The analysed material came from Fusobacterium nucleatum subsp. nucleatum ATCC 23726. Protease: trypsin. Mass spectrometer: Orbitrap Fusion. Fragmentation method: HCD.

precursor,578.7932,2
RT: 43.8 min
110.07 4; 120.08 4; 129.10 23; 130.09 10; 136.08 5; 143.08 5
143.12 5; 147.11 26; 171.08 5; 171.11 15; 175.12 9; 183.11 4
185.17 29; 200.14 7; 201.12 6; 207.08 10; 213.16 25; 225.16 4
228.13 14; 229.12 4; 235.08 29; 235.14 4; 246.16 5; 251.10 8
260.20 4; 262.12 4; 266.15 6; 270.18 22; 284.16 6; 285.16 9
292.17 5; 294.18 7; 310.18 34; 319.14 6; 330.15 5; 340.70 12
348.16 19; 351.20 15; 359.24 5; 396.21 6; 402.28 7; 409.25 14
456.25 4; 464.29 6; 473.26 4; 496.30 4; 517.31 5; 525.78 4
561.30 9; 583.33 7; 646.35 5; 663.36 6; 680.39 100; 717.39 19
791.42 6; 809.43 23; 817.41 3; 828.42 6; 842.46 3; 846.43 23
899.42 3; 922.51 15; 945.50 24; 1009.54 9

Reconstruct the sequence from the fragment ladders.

Precursor m/z = 578.7932, charge = 2+, neutral mass = 1155.572 Da.

Start at 19.018 (water plus a proton) and follow the y series from the C-terminus:
y1 175.12: +156.10 = R
y2 246.16: +71.04 = A
y3 359.24: +113.08 = L/I
y4 496.30: +137.06 = H
y5 583.33: +87.03 = S
y6 680.39: +97.06 = P
y7 809.43: +129.04 = E
y8 922.51: +113.08 = L/I
y9 1009.54: +87.03 = S
Whole peptide (MH+) minus the last y ion: 147.04 = M(+15.99)

b series, reading in from the N-terminus, initial value a proton (1.007):
b2 235.08: +234.07 = a mass that would fit M(+15.99) + S
b3 348.16: +113.08 = L/I

The assignment is M[Oxidation]SLEPSHLAR, and calculation gives its mass as 1155.571 Da. The mass differences alone cannot distinguish L from I.

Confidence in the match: 0.99
Annotated peaks: {"y1": 175.12, "y2": 246.16, "y3": 359.24, "y4": 496.30, "y5": 583.33, "y5++": 292.17, "y6": 680.39, "y6++": 340.70, "y7": 809.43, "y8": 922.51, "y9": 1009.54, "b2": 235.08, "b3": 348.16, "y6-NH3": 663.36, "y7-H2O": 791.42, "y7-H2O++": 396.21, "b2-CH4SO": 171.08, "b3-CH4SO": 284.16, "b3-H2O": 330.15, "a2": 207.08, "Imm-H": 110.07}
Probably mixed in: VLVEAEDRVK (2+, m/z 579.33): y1 147.11, b2 213.16, y3 402.28, y4 517.31, y5 646.35, y6 717.39, y7 846.43, y8 945.50